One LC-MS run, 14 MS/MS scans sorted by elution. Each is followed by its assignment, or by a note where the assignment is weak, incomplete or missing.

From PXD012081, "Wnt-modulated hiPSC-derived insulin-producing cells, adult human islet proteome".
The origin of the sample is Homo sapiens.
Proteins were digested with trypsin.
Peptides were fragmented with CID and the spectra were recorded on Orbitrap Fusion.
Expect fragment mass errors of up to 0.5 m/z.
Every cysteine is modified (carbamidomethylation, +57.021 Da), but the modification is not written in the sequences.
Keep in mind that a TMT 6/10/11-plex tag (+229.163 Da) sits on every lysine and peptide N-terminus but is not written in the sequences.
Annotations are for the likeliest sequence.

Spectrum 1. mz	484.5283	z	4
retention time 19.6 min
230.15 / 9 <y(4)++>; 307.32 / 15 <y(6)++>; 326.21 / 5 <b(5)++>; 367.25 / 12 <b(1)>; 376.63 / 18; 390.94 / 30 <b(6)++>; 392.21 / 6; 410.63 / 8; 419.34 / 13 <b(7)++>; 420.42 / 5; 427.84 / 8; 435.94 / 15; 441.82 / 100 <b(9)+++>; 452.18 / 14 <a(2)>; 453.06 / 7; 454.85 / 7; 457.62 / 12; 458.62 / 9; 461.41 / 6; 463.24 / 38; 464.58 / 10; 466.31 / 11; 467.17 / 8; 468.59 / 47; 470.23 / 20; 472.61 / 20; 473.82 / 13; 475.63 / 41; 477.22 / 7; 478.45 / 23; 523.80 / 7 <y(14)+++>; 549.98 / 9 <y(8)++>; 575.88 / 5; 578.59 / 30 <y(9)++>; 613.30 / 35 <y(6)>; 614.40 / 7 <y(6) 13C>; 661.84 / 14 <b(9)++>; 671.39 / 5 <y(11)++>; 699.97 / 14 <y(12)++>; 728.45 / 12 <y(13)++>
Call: HLGGGEGQKPGGNIR
Estimated confidence: confident, 99%
Calculated monoisotopic mass: 1934.0852 Da | Share of listed intensity explained: 49%

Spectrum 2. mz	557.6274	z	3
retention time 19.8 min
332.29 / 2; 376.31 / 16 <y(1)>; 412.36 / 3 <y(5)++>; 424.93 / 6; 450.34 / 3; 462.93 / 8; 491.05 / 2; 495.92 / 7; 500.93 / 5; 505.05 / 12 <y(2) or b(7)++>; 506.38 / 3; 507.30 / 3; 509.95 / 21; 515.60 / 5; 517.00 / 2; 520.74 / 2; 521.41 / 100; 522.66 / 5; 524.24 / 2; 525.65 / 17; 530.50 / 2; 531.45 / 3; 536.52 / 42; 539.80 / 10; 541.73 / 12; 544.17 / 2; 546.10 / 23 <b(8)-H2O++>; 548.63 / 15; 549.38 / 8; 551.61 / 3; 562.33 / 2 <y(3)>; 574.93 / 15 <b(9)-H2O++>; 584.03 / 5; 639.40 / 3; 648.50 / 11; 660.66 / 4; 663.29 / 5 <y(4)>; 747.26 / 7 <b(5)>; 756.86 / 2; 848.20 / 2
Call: ESTTVTCTGEK
Estimated confidence: fairly confident, 90%
Calculated monoisotopic mass: 1669.8598 Da | Share of listed intensity explained: 21%

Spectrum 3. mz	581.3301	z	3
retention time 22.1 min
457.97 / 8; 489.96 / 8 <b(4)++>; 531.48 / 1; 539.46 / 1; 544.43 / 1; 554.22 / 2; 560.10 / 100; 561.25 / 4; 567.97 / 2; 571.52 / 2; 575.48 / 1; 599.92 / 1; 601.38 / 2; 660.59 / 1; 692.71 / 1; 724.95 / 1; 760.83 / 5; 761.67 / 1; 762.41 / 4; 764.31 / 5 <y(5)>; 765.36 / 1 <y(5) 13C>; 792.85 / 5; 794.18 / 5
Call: EM[+15.9949]KDYGPAK
Estimated confidence: fairly confident, 90%
Calculated monoisotopic mass: 1740.9689 Da | Share of listed intensity explained: 9%

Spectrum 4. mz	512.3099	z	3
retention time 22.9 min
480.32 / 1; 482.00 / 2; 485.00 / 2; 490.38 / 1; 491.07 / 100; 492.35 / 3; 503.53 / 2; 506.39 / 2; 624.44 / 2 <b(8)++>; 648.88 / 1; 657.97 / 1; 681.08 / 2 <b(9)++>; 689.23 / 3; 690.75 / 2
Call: KM[+15.9949]GQLASGIR
Estimated confidence: fairly confident, 90%
Calculated monoisotopic mass: 1533.9067 Da | Share of listed intensity explained: 3%

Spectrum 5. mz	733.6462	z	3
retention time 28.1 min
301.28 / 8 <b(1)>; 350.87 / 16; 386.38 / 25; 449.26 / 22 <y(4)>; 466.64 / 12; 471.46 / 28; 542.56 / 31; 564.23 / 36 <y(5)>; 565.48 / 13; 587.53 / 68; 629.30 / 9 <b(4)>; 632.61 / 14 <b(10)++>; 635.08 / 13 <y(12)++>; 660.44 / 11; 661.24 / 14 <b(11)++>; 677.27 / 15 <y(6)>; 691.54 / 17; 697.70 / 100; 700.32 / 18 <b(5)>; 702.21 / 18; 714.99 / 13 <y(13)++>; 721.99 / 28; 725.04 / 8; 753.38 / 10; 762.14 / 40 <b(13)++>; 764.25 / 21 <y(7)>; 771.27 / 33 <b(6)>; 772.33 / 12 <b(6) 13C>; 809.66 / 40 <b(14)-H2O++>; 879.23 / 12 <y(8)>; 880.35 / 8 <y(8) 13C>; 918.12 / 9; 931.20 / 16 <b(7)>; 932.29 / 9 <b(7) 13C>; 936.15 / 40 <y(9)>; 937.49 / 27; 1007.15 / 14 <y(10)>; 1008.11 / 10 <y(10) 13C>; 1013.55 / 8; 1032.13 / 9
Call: APCAAACTCAGDSLDCGGR
Estimated confidence: confident, 99%
Calculated monoisotopic mass: 2197.9176 Da | Share of listed intensity explained: 49%

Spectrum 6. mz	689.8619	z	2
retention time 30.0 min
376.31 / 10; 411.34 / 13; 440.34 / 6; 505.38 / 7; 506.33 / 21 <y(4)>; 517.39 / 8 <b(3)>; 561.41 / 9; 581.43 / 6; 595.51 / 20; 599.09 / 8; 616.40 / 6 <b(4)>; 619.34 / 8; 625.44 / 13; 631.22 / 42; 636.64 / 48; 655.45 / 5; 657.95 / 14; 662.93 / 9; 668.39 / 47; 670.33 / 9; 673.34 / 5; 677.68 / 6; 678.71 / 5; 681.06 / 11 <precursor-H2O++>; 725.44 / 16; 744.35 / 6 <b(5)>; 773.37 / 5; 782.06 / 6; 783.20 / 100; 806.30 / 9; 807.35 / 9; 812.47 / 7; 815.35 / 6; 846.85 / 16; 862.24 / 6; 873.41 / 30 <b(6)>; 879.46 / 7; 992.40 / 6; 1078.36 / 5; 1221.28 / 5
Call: ASEVQEPFSR
Estimated confidence: fairly confident, 90%
Calculated monoisotopic mass: 1377.7091 Da | Share of listed intensity explained: 14%

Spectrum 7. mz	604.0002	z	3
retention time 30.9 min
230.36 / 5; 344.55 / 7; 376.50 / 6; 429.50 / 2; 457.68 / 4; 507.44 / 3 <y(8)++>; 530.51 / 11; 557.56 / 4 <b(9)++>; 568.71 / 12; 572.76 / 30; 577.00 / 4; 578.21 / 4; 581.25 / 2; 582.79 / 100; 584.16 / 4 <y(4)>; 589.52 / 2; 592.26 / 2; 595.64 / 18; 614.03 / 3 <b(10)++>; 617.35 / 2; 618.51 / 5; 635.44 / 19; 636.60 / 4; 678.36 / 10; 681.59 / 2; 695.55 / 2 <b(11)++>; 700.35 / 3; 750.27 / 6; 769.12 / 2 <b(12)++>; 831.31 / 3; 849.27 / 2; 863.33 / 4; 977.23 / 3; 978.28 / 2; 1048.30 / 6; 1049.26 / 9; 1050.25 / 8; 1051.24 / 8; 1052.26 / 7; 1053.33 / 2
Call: RAVGPSSTQLYM[+15.9949]VR
Estimated confidence: fairly confident, 90%
Calculated monoisotopic mass: 1808.9770 Da | Share of listed intensity explained: 6%

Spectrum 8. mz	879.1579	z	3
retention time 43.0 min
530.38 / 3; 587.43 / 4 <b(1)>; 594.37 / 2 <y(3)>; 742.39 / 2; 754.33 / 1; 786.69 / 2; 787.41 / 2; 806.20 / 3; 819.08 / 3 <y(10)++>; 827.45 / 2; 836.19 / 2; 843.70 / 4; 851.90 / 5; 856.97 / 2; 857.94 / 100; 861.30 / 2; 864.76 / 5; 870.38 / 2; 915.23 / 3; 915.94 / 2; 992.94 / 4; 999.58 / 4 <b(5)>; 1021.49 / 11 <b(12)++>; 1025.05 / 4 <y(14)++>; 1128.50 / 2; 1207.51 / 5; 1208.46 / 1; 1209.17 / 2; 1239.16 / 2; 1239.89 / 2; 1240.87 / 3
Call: KPAEDEWGKTPDAM[+15.9949]K
Estimated confidence: fairly confident, 90%
Calculated monoisotopic mass: 2634.4499 Da | Share of listed intensity explained: 15%

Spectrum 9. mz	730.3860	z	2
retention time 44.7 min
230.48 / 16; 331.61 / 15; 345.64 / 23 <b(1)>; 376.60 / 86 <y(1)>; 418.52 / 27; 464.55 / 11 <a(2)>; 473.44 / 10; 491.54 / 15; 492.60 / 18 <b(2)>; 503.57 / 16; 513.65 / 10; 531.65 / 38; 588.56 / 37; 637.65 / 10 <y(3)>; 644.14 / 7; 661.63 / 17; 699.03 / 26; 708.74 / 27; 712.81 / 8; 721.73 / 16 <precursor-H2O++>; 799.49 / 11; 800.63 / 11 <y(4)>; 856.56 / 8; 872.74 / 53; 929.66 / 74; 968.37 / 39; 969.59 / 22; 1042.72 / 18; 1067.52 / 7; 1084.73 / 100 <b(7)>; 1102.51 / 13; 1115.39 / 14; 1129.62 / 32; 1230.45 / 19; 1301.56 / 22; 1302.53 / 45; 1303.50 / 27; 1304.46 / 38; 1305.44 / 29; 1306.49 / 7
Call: DFPAYCTK
Estimated confidence: fairly confident, 95%
Calculated monoisotopic mass: 1458.7583 Da | Share of listed intensity explained: 27%

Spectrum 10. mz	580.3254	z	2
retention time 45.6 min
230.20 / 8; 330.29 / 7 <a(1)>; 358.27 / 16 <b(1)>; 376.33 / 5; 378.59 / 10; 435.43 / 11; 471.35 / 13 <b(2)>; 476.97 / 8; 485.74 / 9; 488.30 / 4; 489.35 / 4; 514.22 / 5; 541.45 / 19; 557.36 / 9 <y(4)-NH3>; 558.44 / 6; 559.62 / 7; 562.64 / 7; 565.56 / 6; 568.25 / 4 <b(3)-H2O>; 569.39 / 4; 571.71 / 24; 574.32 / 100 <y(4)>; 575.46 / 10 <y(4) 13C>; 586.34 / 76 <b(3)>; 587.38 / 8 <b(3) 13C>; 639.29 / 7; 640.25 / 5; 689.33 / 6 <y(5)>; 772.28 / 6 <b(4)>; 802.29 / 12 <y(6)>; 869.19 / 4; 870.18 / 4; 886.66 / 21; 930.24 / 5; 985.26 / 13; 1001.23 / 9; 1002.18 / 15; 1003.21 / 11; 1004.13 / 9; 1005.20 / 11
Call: QLDWNVR
Estimated confidence: confident, 99%
Calculated monoisotopic mass: 1158.6348 Da | Share of listed intensity explained: 52%

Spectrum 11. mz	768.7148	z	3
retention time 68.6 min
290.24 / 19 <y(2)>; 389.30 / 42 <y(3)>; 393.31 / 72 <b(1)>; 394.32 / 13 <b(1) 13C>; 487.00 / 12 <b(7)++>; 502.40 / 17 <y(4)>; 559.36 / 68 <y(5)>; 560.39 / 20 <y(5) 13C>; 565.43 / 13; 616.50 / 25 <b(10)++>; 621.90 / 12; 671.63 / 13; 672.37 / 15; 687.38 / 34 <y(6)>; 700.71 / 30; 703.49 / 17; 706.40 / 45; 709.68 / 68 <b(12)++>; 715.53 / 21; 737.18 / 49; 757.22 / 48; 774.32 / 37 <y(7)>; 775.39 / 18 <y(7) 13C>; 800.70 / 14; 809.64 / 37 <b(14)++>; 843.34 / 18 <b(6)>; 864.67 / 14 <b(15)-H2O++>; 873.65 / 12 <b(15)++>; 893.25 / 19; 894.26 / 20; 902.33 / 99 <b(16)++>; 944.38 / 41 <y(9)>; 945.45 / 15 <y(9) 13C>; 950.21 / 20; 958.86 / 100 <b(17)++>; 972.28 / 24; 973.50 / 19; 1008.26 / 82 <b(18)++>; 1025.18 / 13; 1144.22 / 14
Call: YPGPQAEGDSEGLSQGLVDR
Estimated confidence: confident, 99%
Calculated monoisotopic mass: 2303.1233 Da | Share of listed intensity explained: 68%

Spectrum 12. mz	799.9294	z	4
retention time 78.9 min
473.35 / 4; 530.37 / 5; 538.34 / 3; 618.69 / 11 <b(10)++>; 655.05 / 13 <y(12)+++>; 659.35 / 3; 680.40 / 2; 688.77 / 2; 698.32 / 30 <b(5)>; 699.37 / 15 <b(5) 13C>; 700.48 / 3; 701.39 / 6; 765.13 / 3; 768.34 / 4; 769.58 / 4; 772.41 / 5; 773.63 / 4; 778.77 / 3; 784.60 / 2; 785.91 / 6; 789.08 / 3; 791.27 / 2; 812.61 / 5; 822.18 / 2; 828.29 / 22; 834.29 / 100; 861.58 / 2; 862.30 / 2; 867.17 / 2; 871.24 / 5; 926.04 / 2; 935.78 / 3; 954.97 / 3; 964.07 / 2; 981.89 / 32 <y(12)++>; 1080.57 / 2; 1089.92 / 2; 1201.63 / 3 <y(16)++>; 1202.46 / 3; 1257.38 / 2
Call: NAPSVPPQNTPQEAQQVDM[+15.9949]WKK
Estimated confidence: tentative, 60%

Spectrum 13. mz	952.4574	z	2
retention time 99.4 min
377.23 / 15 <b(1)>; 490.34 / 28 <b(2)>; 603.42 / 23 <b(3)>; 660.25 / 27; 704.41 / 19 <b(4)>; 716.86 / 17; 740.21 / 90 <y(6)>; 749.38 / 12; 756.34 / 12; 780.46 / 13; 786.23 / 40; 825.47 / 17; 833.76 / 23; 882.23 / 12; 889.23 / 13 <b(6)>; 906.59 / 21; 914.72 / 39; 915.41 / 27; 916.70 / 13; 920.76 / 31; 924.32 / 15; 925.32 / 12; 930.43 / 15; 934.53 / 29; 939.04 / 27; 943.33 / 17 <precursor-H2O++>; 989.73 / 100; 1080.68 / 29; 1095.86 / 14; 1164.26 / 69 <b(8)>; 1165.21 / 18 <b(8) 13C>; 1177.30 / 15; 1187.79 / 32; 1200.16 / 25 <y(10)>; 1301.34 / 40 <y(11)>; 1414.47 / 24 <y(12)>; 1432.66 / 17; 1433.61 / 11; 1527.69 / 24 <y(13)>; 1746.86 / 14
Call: FLLTGQCDFGSNCR
Estimated confidence: fairly confident, 90%
Calculated monoisotopic mass: 1902.8919 Da | Share of listed intensity explained: 39%

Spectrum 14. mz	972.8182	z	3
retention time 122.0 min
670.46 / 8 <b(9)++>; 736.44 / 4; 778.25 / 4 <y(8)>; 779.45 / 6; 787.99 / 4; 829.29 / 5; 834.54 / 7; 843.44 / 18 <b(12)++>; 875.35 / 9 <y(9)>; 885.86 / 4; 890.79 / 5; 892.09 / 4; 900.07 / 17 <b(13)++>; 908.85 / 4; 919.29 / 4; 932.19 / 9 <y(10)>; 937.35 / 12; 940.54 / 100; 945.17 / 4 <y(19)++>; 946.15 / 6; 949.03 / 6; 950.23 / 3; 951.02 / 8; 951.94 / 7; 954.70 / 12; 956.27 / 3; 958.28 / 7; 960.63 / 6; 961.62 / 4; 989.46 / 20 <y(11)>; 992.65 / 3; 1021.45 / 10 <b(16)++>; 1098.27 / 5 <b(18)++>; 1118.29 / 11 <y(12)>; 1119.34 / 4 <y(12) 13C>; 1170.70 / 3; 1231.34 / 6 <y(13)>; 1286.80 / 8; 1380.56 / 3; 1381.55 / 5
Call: DAYREYIAQMSQLEGGPGSTTISGR
Estimated confidence: fairly confident, 90%
Calculated monoisotopic mass: 2915.4286 Da | Share of listed intensity explained: 34%